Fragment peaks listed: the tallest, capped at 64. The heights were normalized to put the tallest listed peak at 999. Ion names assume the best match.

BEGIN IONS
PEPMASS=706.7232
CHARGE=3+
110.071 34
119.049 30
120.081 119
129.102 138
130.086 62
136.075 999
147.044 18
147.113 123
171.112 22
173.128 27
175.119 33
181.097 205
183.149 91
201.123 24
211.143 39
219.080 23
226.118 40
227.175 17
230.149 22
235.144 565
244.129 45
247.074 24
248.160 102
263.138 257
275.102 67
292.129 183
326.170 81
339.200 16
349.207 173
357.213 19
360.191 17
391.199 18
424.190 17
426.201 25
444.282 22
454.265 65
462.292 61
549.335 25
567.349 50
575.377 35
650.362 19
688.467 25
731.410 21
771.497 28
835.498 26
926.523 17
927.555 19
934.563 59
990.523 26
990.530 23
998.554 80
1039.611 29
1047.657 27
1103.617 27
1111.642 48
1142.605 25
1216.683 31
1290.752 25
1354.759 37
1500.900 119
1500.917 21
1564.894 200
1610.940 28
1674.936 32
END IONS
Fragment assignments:
147.113: y1 +K
248.160: y2 +T
349.207: y3 +T
462.292: y4 +I
575.377: y5 +L
688.467: y6 +L
835.498: y7 +M[Oxidation]
998.554: y8 +Y
1111.642: y9 +L
1354.759: y11 +DK
1564.894: y13 +PL
263.138: b2 +YV
426.201: b3 +Y
129.102: y1-H2O
130.086: y1-NH3
230.149: y2-H2O
444.282: y4-H2O
771.497: y7-CH4SO
934.563: y8-CH4SO
1290.752: y11-CH4SO
1500.900: y13-CH4SO
1674.936: y14-H2O
235.144: a2
183.149: int. PL-CO
211.143: int. PL
226.118: int. QP
227.175: int. LL
244.129: int. DK
292.129: int. YQ
326.170: int. PLD
339.200: int. QPL
357.213: int. LDK
391.199: int. VYQ
424.190: int. LYM[Oxidation]
454.265: int. PLDK
567.349: int. PLDKL
136.075: immonium Y
Candidate: YVYQPLDKLYM[Oxidation]LLITTK (confidence 99%)
Molecular formula: C101H160N20O27S
Monoisotopic mass: 2117.1483 Da
Error: -0.2 ppm
Matched intensity: 80%
Precursor neutral mass: 2117.148 Da
Order not shown by the fragments: Y1-V2, P5-L6, D7-K8

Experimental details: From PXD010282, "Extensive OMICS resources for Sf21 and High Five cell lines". The study covers Spodoptera frugiperda and Trichoplusia ni. Sample conditions: strain: Sf21; material: cells; extract: tryptic peptides, high pH reversed-phase prefractionated; method: MaxQuant Andromeda peak list, HCD FTMS. Cleavage enzyme: trypsin. Processing: isotope clusters collapsed and converted to charge 1; other peaks left as measured.